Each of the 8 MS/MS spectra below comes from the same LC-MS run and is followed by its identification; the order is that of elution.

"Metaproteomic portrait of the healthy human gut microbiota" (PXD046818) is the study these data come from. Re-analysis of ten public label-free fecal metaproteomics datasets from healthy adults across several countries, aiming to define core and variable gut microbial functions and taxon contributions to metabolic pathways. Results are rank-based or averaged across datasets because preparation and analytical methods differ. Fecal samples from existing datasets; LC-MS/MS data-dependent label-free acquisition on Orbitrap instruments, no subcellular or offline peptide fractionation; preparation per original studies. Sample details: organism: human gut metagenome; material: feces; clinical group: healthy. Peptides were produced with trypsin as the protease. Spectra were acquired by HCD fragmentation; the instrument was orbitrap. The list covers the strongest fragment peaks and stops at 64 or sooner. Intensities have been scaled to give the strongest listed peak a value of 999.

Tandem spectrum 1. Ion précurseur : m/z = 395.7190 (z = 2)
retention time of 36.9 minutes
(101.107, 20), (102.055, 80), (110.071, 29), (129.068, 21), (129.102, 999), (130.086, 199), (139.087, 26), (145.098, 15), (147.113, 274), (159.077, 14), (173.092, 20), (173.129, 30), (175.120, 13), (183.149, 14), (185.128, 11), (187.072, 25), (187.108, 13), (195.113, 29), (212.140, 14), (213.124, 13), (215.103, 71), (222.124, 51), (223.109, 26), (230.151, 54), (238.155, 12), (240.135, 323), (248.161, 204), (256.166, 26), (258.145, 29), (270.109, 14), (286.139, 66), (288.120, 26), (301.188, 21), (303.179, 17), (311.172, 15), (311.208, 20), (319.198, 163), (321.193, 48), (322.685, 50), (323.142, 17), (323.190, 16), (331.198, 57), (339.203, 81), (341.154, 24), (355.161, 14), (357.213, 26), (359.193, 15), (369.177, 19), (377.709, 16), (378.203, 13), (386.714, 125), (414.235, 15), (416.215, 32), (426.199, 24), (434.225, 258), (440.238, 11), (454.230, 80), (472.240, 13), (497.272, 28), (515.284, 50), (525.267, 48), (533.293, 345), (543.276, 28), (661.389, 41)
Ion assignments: 147.113 (y1); 248.161 (y2); 319.198 (y3); 434.225 (y4); 533.293 (y5); 661.389 (y6); 331.198 (y6++); 258.145 (b2); 357.213 (b3); 472.240 (b4); 543.276 (b5); 129.102 (y1-H2O); 130.086 (y1-NH3); 301.188 (y3-H2O); 416.215 (y4-H2O); 515.284 (y5-H2O); 322.685 (y6-NH3++); 240.135 (b2-H2O); 339.203 (b3-H2O); 454.230 (b4-H2O); 525.267 (b5-H2O); 102.055 (a1); 230.151 (a2); 386.714 (parent-H2O++); 145.098 (int AT-CO); 159.077 (int DA-CO); 173.092 (int AT); 187.072 (int DA); 187.108 (int VD-CO); 215.103 (int VD); 270.109 (int DAT-H2O); 286.139 (int VDA); 288.120 (int DAT); 414.235 (int KVDA); 101.107 (immonium K)
Proposed peptides:
* EKVDATK [0.99]
Modified residues: none
Formula: C33H59N9O13
Error: +0.3 ppm

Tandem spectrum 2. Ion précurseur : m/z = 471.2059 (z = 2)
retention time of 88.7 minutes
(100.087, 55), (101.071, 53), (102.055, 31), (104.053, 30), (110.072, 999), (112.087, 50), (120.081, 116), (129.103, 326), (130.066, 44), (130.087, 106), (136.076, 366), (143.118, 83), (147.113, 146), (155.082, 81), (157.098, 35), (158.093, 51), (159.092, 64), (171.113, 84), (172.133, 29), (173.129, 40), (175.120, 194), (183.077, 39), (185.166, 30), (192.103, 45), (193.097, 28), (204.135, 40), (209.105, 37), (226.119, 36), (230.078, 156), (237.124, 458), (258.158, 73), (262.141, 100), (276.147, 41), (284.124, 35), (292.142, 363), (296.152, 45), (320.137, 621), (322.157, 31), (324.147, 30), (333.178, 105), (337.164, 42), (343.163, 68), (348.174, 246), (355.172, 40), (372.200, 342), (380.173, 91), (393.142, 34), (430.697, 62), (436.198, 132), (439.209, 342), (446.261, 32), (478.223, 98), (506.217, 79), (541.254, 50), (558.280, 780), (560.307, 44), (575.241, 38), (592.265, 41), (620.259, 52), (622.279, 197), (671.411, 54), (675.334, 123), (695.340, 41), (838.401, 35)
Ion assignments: 175.120 (y1); 322.157 (y2); 436.198 (y3); 622.279 (y4); 380.173 (y5++); 183.077 (b2); 320.137 (b3); 506.217 (b4); 620.259 (b5); 158.093 (y1-NH3); 258.158 (y2-CH4SO); 372.200 (y3-CH4SO); 558.280 (y4-CH4SO); 695.340 (y5-CH4SO); 348.174 (y5-CH4SO++); 155.082 (a2); 292.142 (a3); 478.223 (a4); 592.265 (a5); 439.209 (parent-CH4SO++); 101.071 (immonium Q); 104.053 (immonium M); 110.072 (immonium H); 112.087 (immonium R-NH3); 159.092 (immonium W)
Proposed peptides:
* [Gln->pyro-Glu]-QAHWNM[Oxidation]R [0.99]
Modified residues: cyclisation to pyroglutamate on the N-terminus and oxidation on M6
Formula: C40H56N14O11S
Error: -0.1 ppm

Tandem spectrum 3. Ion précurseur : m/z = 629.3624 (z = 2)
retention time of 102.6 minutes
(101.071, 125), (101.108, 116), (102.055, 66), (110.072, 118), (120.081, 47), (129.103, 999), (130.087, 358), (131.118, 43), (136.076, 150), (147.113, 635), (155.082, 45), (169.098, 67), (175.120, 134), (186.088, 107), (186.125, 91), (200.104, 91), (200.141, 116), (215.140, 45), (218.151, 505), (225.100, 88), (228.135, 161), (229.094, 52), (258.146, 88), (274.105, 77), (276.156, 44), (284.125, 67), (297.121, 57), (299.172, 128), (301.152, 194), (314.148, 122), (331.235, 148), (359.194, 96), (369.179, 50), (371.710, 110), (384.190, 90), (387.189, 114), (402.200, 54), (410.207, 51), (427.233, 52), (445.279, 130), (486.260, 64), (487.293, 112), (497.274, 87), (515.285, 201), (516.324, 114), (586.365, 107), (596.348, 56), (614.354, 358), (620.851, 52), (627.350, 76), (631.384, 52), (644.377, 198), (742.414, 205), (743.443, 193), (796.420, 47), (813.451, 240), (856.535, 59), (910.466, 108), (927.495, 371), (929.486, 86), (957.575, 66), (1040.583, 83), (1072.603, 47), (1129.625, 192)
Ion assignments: 147.113 (y1); 218.151 (y2); 331.235 (y3); 445.279 (y4); 644.377 (y6); 743.443 (y7); 856.535 (y8); 957.575 (y9); 1072.603 (y10); 1129.625 (y11); 186.125 (b2); 301.152 (b3); 402.200 (b4); 515.285 (b5); 614.354 (b6); 742.414 (b7); 371.710 (b7++); 813.451 (b8); 927.495 (b9); 1040.583 (b10); 129.103 (y1-H2O); 130.087 (y1-NH3); 200.141 (y2-H2O); 627.350 (y6-NH3); 169.098 (b2-NH3); 284.125 (b3-NH3); 384.190 (b4-H2O); 497.274 (b5-H2O); 596.348 (b6-H2O); 796.420 (b8-NH3); 910.466 (b9-NH3); 101.108 (a1); 487.293 (a5); 620.851 (parent-NH3++); 186.088 (int AN); 200.104 (int QA); 215.140 (int TL); 228.135 (int VQ); 274.105 (int GDT); 299.172 (int VQA); 314.148 (int QAN); 387.189 (int GDTL); 427.233 (int QANL); 101.071 (immonium Q)
Proposed peptides:
* KGDTLVQANLAK [0.99]
Modified residues: none
Formula: C54H96N16O18
Error: +1.1 ppm

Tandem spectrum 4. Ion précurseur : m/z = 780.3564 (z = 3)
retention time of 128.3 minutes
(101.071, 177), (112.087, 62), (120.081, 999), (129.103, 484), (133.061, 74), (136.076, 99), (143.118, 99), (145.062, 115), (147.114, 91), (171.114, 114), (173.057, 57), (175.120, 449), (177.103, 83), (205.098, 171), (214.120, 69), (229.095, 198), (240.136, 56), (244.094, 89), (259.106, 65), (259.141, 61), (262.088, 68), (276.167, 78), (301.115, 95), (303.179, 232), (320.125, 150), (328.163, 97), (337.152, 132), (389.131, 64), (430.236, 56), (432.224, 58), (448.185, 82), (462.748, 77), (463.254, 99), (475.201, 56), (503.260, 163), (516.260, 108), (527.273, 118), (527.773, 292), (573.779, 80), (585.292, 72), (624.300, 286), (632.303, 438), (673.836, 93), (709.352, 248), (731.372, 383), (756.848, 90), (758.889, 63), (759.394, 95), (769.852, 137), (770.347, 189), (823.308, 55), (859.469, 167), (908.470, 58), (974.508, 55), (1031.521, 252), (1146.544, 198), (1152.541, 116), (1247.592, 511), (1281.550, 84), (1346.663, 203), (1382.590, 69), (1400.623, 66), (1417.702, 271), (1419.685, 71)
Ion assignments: 175.120 (y1); 303.179 (y2); 432.224 (y3); 503.260 (y4); 632.303 (y5); 731.372 (y6); 859.469 (y7); 430.236 (y7++); 1031.521 (y9); 516.260 (y9++); 1146.544 (y10); 573.779 (y10++); 1247.592 (y11); 624.300 (y11++); 1346.663 (y12); 673.836 (y12++); 1417.702 (y13); 709.352 (y13++); 758.889 (y14++); 205.098 (b2); 320.125 (b3); 448.185 (b4); 823.308 (b7); 177.103 (a2); 143.118 (int VA-CO); 145.062 (int GD-CO); 171.114 (int VA); 173.057 (int GD); 214.120 (int NV); 229.095 (int NN); 244.094 (int DQ); 262.088 (int M[Oxidation]N); 301.115 (int GDQ); 328.163 (int NNV); 389.131 (int TDGD); 475.201 (int M[Oxidation]NNV); 101.071 (immonium Q); 112.087 (immonium R-NH3); 120.081 (immonium F); 759.394 (y14++ isotope)
Proposed peptides:
* FGDQM[Oxidation]NNVAVTDGDKVEAEQR [0.99]
Modified residues: oxidation on M5
Formula: C95H151N29O38S
Error: -0.9 ppm

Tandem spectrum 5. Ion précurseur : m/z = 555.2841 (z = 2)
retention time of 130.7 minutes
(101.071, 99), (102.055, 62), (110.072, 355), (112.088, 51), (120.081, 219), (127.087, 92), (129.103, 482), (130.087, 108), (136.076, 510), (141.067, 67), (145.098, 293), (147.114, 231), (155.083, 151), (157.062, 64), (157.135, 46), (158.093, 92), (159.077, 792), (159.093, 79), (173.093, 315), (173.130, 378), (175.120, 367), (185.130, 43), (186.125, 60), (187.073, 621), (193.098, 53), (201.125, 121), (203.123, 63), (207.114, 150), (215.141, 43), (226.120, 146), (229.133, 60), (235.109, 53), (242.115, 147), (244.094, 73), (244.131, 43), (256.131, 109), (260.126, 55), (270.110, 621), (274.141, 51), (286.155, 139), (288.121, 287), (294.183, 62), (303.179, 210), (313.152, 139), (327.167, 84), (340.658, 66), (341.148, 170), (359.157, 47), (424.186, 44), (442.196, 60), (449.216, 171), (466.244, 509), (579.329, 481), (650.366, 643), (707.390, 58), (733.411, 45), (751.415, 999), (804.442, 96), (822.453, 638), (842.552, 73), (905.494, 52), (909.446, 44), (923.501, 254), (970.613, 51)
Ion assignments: 175.120 (y1); 303.179 (y3); 466.244 (y4); 579.329 (y5); 650.366 (y6); 751.415 (y7); 822.453 (y8); 923.501 (y9); 187.073 (b2); 288.121 (b3); 359.157 (b4); 158.093 (y1-NH3); 229.133 (y2-NH3); 286.155 (y3-NH3); 449.216 (y4-NH3); 733.411 (y7-H2O); 804.442 (y8-H2O); 905.494 (y9-H2O); 270.110 (b3-H2O); 341.148 (b4-H2O); 442.196 (b5-H2O); 159.077 (a2); 260.126 (a3); 145.098 (int AT-CO); 155.083 (int AT-H2O); 157.135 (int AI-CO); 173.093 (int AT); 185.130 (int AI); 226.120 (int ATA-H2O); 244.131 (int ATA); 256.131 (int TAT-H2O); 274.141 (int TAT); 112.088 (immonium R-NH3); 136.076 (immonium Y)
Proposed peptides:
* DATATAIYGAR [0.95]
Modified residues: none
Formula: C47H76N14O17
Error: +2.1 ppm

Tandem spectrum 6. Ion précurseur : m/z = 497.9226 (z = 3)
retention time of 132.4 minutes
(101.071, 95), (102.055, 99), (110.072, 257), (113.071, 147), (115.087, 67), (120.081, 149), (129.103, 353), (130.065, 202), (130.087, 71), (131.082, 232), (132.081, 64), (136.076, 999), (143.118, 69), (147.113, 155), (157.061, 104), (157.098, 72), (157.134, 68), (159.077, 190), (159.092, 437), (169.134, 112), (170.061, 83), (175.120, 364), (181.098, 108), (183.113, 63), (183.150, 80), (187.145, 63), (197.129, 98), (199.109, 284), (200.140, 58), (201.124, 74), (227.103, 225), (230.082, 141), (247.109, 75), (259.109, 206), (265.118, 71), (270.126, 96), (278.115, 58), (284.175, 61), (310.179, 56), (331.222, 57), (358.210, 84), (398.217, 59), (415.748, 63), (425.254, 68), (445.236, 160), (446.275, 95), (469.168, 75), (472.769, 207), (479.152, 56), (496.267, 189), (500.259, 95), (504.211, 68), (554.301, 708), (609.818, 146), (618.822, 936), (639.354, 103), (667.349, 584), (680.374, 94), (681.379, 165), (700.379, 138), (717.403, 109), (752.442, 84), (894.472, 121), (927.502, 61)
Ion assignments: 175.120 (y1); 331.222 (y2); 717.403 (y6); 415.748 (y7++); 472.769 (y8++); 554.301 (y9++); 618.822 (y10++); 667.349 (y11++); 445.236 (y11+++); 159.077 (b2); 500.259 (y4-NH3); 700.379 (y6-NH3); 927.502 (y8-NH3); 609.818 (y10-H2O++); 131.082 (a2); 181.098 (int TP-H2O); 183.113 (int IS-H2O); 199.109 (int TP); 201.124 (int IS); 227.103 (int PE); 278.115 (int YN); 504.211 (int PEYN); 102.055 (immonium E); 136.076 (immonium Y)
Proposed peptides:
* GTPEYNISLGERR [0.99]
Modified residues: none
Formula: C63H102N20O22
Error: -1.2 ppm

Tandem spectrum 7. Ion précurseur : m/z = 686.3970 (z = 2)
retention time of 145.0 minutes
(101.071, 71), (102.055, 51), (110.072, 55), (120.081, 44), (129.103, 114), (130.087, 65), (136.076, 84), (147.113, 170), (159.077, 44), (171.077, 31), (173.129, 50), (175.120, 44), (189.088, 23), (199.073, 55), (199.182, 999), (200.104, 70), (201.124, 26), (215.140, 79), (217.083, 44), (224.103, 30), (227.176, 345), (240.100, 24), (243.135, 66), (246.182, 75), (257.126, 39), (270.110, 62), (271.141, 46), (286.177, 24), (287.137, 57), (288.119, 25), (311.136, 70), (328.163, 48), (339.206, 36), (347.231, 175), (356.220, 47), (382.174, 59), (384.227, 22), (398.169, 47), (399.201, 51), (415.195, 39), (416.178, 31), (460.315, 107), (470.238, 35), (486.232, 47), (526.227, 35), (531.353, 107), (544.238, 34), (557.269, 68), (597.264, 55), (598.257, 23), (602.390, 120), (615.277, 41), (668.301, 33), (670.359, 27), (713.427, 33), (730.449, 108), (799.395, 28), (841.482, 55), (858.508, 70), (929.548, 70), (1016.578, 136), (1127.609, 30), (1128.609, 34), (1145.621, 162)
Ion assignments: 147.113 (y1); 246.182 (y2); 347.231 (y3); 460.315 (y4); 531.353 (y5); 602.390 (y6); 730.449 (y7); 858.508 (y8); 929.548 (y9); 1016.578 (y10); 1145.621 (y11); 227.176 (b2); 356.220 (b3); 129.103 (y1-H2O); 130.087 (y1-NH3); 713.427 (y7-NH3); 841.482 (y8-NH3); 1127.609 (y11-H2O); 199.182 (a2); 159.077 (int SA); 173.129 (int TV-CO); 189.088 (int ES-CO); 199.073 (int ES-H2O); 200.104 (int AQ); 201.124 (int TV); 215.140 (int IT); 217.083 (int ES); 243.135 (int IE); 257.126 (int QQ); 270.110 (int ESA-H2O); 271.141 (int QAA); 286.177 (int AIT); 287.137 (int SAQ); 288.119 (int ESA); 328.163 (int AQQ); 384.227 (int QAAI); 399.201 (int AQQA); 415.195 (int SAQQ); 416.178 (int ESAQ); 101.071 (immonium Q); 102.055 (immonium E); 1128.609 (y11-H2O isotope)
Proposed peptides:
* LIESAQQAAITVK [0.99]
Modified residues: none
Formula: C60H106N16O20
Error: +1.8 ppm

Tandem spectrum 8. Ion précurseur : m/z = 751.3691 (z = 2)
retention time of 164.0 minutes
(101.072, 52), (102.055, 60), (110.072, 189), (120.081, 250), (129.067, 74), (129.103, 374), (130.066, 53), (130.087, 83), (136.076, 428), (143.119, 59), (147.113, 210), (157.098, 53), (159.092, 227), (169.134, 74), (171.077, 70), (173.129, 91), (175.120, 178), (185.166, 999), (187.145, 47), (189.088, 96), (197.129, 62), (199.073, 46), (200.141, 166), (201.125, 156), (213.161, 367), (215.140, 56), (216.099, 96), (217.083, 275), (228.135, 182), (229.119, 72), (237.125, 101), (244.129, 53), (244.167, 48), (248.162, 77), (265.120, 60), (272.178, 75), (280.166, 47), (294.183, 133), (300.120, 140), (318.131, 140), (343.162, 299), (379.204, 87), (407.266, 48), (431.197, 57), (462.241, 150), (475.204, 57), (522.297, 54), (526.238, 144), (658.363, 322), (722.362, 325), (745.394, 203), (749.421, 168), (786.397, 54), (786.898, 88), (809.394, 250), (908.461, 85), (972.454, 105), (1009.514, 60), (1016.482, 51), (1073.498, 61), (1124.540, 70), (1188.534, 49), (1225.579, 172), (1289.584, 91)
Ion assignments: 147.113 (y1); 248.162 (y2); 379.204 (y3); 526.238 (y4); 722.362 (y6); 809.394 (y7); 972.454 (y8); 1073.498 (y9); 1188.534 (y10); 1289.584 (y11); 213.161 (b2); 129.103 (y1-H2O); 130.087 (y1-NH3); 462.241 (y4-CH4SO); 658.363 (y6-CH4SO); 745.394 (y7-CH4SO); 908.461 (y8-CH4SO); 1009.514 (y9-CH4SO); 1124.540 (y10-CH4SO); 1225.579 (y11-CH4SO); 185.166 (a2); 300.120 (int TDT-H2O); 318.131 (int TDT); 431.197 (int SPVM[Oxidation]); 475.204 (int PVM[Oxidation]M); 136.076 (immonium Y)
Proposed peptides:
* LVTDTYSPVM[Oxidation]MTK [0.95]
Modified residues: oxidation on M10
Formula: C65H108N14O22S2
Error: +2.2 ppm